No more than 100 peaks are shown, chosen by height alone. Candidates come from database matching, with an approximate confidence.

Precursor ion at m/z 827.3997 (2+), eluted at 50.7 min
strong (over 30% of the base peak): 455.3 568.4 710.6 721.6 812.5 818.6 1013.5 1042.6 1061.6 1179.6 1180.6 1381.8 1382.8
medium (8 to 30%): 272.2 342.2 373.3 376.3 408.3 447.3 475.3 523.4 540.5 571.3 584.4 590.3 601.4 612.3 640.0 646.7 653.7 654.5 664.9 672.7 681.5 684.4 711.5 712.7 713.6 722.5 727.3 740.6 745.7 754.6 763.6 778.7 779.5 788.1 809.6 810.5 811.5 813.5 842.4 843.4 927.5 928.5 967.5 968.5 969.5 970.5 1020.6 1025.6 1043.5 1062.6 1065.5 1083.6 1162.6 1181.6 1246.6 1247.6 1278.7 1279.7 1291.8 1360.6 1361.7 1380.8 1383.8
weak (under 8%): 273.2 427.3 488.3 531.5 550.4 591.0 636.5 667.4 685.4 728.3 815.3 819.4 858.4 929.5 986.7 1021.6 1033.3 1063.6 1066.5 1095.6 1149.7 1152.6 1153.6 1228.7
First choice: PDYVHDDKLYNFK (almost certain, 99%)
Modifications: none | Molecular formula: C77H108N18O23 | Taxon: Chlamydomonas reinhardtii | Neutral mass: 1652.785 Da | Stretches of unproven order: P1-D2, F12-K13
Peak identities:
376.3	b3
408.3	y3
447.3	a4
455.3	y7-H2O++
475.3	b4
571.3	y4
584.4	a5
590.3	y9++
612.3	b5
640.0	y10++
667.4	y5-NH3
684.4	y5
685.4	y5 isotope
721.6	y11++
727.3	b6
728.3	b6 isotope
812.5	y6
813.5	y6 isotope
818.6	parent-H2O++
842.4	b7
843.4	b7 isotope
927.5	y7
928.5	y7 isotope
970.5	b8
1025.6	y8-NH3
1042.6	y8
1043.5	y8 isotope
1065.5	b9-H2O
1083.6	b9
1162.6	y9-NH3
1179.6	y9
1180.6	y9 isotope
1228.7	b10-H2O
1246.6	b10
1247.6	b10 isotope
1278.7	y10
1279.7	y10 isotope
1360.6	b11
1361.7	b11 isotope

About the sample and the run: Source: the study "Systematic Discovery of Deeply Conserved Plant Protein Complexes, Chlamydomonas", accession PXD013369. Sample: Chlamydomonas reinhardtii. Co-fractionation mass spectrometry (CF-MS) of Chlamydomonas reinhardtii native protein extracts, used to find conserved plant protein complexes. Whole-organism extract of strain UTEX 90 was separated by size exclusion and by ion exchange chromatography. An attempted nuclear extract of the cell-wall-less strain UTEX 2337 was separated by size exclusion. Each fraction was analysed by LC-MS/MS. Recorded for this sample: run type: fraction series; material: whole cells; fraction: 50. Proteins were subjected to digestion with trypsin. Fragment ions were generated by CID. Expect fragment mass errors of up to 0.5 m/z.